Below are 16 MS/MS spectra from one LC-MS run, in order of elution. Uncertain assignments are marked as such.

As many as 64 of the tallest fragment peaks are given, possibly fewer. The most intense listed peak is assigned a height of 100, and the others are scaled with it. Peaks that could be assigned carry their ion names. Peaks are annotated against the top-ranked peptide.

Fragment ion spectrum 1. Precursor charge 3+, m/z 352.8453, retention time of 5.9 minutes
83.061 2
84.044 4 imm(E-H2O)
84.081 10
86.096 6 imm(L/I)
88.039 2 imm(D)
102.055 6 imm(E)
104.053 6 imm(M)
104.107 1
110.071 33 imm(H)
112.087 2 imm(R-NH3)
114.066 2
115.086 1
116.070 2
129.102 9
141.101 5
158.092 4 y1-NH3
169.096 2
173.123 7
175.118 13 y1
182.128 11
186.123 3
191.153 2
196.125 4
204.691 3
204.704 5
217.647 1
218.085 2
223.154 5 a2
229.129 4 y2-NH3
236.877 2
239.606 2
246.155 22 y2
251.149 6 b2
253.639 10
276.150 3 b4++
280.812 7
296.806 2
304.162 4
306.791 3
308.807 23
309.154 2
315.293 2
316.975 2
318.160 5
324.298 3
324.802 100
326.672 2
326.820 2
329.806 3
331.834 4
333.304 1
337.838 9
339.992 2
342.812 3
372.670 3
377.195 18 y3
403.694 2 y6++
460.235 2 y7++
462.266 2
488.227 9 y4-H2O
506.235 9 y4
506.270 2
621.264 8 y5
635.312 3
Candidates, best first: {"HLK(cam)DEMAR": "moderate, 75%"}
Observed mass: 1055.514 Da

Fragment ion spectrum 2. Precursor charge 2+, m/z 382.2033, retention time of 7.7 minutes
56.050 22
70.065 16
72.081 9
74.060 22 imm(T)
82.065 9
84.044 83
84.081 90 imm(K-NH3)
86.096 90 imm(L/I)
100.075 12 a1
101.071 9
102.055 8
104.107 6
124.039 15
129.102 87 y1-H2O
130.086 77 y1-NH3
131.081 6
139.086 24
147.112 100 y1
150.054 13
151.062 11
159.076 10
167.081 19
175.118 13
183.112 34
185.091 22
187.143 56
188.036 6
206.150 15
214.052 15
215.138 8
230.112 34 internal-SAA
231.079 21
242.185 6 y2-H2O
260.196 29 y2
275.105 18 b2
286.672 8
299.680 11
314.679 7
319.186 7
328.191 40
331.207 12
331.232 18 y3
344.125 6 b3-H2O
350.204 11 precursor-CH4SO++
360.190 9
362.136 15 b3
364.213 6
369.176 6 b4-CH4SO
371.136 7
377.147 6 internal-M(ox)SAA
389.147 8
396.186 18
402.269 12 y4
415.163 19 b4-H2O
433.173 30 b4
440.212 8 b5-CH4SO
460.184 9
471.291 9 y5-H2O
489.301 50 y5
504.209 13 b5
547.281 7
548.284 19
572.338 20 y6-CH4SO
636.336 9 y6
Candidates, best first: {"(+26)-TM(ox)SAALK": "high, 90%"}
Error: -3.3 ppm
Cleavages seen: 6 of 6
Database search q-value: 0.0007
Observed mass: 762.392 Da
Order taken from the database: none

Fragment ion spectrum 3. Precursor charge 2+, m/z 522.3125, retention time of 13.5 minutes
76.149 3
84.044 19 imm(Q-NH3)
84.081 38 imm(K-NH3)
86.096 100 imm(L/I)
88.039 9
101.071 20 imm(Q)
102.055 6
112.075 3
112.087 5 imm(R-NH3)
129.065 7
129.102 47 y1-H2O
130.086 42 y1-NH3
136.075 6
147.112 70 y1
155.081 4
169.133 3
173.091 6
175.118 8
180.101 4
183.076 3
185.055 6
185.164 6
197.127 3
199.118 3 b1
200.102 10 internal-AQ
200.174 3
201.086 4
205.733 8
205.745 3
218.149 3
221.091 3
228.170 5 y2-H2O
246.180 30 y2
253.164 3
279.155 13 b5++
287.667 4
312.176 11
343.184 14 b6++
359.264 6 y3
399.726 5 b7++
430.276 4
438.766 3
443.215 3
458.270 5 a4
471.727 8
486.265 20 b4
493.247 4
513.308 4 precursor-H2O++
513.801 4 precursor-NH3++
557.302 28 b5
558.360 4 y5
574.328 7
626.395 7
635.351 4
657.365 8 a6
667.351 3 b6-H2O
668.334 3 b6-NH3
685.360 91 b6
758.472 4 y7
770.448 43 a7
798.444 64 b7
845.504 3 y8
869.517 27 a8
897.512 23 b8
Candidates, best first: {"(ac)-RSTVAQLVK": "moderate, 65%"}
Observed mass: 1042.610 Da

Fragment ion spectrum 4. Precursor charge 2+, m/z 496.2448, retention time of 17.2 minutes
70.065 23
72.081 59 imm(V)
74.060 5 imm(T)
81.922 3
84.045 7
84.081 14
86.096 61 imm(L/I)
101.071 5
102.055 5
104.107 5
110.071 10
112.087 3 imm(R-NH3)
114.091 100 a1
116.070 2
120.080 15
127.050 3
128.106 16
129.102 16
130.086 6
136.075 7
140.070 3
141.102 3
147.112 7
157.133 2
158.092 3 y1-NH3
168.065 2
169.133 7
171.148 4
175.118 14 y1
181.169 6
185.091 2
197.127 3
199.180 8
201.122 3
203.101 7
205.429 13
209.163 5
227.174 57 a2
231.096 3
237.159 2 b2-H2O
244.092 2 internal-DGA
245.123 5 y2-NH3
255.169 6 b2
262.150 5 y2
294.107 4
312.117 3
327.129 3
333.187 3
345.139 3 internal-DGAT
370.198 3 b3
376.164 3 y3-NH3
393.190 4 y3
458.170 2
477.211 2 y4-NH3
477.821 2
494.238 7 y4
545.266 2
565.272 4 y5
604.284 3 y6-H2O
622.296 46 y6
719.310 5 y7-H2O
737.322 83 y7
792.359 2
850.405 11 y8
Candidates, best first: {"(ac)-VIDGATMSR": "high, 85%"}
Elemental formula: C40H70N12O15S
Error: -5.4 ppm
Cleavages seen: 8 of 8
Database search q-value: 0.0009
Observed mass: 990.475 Da
Order taken from the database: none

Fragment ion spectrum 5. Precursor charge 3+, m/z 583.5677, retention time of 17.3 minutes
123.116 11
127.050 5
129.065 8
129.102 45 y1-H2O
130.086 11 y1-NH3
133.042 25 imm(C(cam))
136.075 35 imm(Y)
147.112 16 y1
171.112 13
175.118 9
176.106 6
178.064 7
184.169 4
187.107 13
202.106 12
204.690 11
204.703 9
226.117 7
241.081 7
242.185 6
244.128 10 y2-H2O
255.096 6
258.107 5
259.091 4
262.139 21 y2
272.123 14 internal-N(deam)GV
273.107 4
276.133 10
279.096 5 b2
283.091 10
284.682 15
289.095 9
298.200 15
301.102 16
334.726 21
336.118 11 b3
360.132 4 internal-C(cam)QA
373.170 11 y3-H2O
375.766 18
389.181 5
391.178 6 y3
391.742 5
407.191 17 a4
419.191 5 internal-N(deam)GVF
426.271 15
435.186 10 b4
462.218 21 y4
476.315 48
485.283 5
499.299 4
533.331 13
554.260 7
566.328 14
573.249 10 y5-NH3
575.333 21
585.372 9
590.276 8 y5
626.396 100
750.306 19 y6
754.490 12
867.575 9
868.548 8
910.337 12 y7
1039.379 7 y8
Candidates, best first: {"YN(deam)GVFQEC(cam)C(cam)QAEDK": "very high, 98%"}
Elemental formula: C72H105N19O28S2
Error: -0.3 ppm
Cleavages seen: 11 of 13
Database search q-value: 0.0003
Observed mass: 1747.681 Da
Order taken from the database: Y1-N2, F5-Q6

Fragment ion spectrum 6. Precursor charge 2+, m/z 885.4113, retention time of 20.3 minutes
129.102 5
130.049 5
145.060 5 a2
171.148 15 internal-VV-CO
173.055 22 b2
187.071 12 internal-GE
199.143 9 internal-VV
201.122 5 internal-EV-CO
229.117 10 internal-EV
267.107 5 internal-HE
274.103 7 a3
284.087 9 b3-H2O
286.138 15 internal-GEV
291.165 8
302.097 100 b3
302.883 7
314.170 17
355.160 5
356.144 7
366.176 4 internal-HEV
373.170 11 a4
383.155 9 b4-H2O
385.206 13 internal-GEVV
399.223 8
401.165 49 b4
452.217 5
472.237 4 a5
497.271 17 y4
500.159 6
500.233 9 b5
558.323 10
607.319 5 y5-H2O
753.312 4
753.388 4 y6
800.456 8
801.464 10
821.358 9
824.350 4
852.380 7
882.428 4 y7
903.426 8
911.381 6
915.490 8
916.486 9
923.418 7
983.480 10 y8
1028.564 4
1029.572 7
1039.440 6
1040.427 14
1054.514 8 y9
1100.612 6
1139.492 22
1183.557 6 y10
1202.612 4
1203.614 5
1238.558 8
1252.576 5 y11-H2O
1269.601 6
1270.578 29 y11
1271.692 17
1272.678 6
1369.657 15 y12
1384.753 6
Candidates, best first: {"DGEVVSEATQ(deam)QQHEVL": "high, 95%"}
Elemental formula: C73H116N20O31
Error: -2.0 ppm
Cleavages seen: 10 of 15
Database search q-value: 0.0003
Observed mass: 1768.808 Da
Order taken from the database: D1-G2, H13-L16

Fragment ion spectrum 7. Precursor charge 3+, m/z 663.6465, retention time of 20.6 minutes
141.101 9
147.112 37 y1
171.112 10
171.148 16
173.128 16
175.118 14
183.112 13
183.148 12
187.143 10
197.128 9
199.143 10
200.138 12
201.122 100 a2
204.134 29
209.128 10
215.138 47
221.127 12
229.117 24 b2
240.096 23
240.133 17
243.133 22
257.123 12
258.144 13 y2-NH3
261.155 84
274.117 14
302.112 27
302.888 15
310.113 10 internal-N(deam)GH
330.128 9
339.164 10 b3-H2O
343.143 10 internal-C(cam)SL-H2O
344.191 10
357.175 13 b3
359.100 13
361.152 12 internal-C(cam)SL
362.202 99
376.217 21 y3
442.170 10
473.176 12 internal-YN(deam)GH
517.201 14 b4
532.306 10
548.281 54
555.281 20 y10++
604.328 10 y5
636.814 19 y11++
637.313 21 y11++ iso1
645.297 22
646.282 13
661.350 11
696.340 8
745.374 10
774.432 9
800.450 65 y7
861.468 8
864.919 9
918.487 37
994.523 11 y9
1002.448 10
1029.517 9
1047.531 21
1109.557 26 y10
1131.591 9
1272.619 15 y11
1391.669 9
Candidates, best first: {"DLQC(cam)SLYN(deam)GHPVLDTQK": "very high, 99%"}
Elemental formula: C85H133N23O30S
Error: -6.7 ppm
Cleavages seen: 10 of 16
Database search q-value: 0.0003
Observed mass: 1987.918 Da
Order taken from the database: D1-L2, S5-L6, G9-H10, P11-V12, L13-D14, T15-Q16

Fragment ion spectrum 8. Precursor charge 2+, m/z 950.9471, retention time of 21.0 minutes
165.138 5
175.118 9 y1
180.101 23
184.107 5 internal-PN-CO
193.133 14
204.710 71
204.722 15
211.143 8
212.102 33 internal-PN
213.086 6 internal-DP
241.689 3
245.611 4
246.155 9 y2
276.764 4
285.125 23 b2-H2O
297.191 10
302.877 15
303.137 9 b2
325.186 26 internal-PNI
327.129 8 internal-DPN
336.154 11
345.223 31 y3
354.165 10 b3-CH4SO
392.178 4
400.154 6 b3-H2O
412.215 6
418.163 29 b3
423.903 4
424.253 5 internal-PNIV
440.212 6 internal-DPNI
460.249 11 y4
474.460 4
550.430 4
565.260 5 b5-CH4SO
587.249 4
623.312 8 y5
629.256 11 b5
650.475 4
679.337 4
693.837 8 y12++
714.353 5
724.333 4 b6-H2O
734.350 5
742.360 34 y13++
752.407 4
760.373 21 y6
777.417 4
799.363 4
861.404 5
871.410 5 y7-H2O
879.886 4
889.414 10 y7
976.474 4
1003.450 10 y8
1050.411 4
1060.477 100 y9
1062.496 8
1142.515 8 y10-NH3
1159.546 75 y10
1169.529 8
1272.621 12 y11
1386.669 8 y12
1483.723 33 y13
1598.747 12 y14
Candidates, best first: {"(ac)-IM(ox)DPNIVGNEHYDVAR": "high, 85%"}
Elemental formula: C81H125N23O28S
Error: +0.6 ppm
Cleavages seen: 14 of 15
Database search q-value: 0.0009
Observed mass: 1899.880 Da
Order taken from the database: I1-M2

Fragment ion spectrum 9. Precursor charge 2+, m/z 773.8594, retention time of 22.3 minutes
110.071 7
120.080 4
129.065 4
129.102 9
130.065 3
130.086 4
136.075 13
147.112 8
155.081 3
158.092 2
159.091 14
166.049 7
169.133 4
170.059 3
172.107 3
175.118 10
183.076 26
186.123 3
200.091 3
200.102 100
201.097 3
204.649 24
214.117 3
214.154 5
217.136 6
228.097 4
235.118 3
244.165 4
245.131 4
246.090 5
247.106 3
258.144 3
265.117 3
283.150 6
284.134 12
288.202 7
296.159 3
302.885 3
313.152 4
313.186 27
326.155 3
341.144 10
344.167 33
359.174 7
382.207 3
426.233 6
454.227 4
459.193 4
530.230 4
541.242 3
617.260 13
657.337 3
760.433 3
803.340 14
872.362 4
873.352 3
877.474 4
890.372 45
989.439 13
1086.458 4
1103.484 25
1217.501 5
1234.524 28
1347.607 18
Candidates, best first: unidentified
Observed mass: 1545.704 Da

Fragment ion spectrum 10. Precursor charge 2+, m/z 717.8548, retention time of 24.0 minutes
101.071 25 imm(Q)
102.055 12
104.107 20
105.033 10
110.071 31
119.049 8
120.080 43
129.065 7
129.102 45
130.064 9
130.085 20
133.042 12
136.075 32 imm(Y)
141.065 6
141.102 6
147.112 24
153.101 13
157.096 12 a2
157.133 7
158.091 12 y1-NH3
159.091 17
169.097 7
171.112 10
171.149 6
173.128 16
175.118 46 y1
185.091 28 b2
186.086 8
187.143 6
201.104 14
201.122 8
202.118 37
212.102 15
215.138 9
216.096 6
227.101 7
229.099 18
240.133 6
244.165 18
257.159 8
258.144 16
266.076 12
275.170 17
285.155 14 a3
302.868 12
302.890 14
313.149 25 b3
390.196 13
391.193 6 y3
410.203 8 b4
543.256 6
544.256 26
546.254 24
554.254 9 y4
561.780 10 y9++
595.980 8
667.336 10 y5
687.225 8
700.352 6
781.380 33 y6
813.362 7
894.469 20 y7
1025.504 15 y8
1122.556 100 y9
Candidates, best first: {"(+26)-TGQPMINLYTDR": "moderate, 80%"}
Observed mass: 1433.695 Da

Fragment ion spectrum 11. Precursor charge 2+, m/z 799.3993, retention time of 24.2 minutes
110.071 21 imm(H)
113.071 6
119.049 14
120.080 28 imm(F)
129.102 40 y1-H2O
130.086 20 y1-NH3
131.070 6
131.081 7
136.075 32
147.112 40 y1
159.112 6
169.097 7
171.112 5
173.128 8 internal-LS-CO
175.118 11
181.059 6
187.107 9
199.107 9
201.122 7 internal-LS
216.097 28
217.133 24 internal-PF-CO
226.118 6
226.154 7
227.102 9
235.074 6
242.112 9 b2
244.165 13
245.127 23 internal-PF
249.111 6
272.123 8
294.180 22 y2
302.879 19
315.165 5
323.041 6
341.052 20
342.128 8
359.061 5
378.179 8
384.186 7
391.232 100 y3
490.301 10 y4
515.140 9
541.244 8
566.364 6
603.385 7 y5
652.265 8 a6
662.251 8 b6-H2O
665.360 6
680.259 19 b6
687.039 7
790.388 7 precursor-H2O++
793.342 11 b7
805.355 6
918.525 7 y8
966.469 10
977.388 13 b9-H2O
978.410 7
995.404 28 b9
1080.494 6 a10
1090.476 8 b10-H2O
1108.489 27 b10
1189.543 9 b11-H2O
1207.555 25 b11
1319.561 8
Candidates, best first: {"(ac)-AQDEGHLSDIVPFK": "high, 85%"}
Elemental formula: C71H108N18O24
Error: +3.5 ppm
Cleavages seen: 8 of 13
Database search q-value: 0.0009
Observed mass: 1596.784 Da
Order taken from the database: A1-Q2, D3-H6, S8-D9

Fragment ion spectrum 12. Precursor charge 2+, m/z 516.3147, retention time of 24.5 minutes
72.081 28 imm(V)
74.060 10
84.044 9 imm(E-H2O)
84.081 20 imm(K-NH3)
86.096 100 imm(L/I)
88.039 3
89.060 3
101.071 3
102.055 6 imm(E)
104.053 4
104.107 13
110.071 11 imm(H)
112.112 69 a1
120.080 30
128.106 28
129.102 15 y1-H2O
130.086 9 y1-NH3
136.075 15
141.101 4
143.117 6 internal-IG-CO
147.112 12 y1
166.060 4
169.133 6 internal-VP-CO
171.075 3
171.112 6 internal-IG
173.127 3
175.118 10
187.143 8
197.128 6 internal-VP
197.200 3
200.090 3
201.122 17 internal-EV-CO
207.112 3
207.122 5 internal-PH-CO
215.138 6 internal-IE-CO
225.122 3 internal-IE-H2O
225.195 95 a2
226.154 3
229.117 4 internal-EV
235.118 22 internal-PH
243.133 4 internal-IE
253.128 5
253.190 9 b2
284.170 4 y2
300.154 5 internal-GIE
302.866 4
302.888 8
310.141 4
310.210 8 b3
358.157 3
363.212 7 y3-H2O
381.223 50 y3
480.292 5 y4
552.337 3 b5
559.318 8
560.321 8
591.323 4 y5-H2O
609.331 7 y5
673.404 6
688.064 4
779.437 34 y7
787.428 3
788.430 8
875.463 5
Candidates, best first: {"(+26)-LIGIEVPHK": "high, 90%"}
Error: -2.6 ppm
Cleavages seen: 7 of 8
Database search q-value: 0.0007
Observed mass: 1030.615 Da
Order taken from the database: L1-I2

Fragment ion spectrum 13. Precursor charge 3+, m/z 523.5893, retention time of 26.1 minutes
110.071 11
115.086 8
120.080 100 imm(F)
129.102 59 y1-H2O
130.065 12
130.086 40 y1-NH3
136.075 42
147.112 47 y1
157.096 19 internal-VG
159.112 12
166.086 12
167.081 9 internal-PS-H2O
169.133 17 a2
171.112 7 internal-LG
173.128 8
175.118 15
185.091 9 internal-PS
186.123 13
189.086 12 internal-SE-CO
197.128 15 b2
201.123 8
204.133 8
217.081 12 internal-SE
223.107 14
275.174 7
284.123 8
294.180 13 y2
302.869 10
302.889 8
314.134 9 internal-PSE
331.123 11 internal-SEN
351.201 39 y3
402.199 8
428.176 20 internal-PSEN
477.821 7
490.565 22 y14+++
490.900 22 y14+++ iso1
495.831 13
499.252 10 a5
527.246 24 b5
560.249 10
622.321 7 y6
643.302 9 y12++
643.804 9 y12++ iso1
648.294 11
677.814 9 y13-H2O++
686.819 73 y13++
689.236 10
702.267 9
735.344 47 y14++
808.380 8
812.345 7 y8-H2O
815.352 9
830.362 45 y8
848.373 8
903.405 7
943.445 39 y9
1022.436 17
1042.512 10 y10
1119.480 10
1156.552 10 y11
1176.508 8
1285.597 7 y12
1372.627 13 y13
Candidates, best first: {"VPSENVLGEVGDGFK + a sodium ion in place of a proton (+21.982 Da) (site open)": "high, 90%"}
Observed mass: 1567.746 Da

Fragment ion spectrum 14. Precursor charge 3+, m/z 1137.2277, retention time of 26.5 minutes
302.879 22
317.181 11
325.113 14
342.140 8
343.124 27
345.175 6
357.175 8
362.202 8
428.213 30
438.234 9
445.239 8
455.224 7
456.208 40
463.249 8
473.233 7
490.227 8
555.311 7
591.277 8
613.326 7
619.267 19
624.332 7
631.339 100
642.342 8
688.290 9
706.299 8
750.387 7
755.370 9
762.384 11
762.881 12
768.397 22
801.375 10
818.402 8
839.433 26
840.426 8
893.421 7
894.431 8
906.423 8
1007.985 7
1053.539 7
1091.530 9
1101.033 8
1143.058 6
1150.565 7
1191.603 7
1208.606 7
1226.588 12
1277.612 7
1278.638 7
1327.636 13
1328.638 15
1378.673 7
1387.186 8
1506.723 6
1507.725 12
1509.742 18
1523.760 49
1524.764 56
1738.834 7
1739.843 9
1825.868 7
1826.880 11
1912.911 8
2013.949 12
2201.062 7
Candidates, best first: no confident match
Observed mass: 3408.661 Da

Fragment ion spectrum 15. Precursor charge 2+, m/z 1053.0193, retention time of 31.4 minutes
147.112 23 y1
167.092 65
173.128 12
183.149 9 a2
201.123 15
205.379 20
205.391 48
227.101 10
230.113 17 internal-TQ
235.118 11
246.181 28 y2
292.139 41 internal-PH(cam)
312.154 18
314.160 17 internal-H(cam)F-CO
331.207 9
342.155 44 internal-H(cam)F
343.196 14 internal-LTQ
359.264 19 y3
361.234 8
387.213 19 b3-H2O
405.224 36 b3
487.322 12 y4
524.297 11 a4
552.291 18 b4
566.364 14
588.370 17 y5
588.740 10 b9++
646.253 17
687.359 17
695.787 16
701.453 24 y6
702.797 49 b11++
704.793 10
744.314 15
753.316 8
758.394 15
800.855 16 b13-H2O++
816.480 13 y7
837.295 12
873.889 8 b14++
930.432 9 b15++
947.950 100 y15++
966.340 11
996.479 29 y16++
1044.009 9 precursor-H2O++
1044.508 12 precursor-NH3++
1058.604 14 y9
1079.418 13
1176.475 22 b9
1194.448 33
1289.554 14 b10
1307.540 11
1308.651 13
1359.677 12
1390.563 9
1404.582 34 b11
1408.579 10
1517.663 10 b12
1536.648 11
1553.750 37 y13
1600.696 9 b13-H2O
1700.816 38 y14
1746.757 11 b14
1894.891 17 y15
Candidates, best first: {"IPH(cam)FGYC(cam)DEIDLTQLVK": "high, 90%"}
Elemental formula: C95H145N23O29S
Error: -2.8 ppm
Cleavages seen: 13 of 16
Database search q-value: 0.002
Observed mass: 2104.024 Da
Order taken from the database: G5-D8

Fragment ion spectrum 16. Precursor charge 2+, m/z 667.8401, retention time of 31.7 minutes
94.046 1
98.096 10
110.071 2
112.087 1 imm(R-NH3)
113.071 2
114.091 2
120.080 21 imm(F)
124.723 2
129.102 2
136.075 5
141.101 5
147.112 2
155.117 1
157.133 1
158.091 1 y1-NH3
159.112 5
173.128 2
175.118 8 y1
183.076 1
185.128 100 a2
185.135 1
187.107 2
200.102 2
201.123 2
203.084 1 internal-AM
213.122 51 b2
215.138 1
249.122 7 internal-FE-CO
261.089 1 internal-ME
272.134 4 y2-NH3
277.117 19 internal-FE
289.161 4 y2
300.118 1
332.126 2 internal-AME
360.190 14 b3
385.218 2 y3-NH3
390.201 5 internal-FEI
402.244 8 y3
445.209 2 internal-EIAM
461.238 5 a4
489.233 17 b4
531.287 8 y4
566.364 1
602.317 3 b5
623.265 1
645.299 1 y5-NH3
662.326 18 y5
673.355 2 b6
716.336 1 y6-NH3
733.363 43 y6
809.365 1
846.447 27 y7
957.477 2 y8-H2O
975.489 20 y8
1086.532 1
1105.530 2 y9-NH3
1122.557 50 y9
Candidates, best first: {"(+26)-SVFEIAMELNR": "high, 85%"}
Error: -3.3 ppm
Cleavages seen: 9 of 10
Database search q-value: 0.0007
Observed mass: 1333.666 Da
Order taken from the database: S1-V2

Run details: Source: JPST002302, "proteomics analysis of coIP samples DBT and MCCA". Organism: Mus musculus. Sample details: genotype: wild type; treatment: anti-DBT antibody pull-down. Protein cleavage by trypsin. Acquisition details: instrument Q Exactive, fragmentation HCD.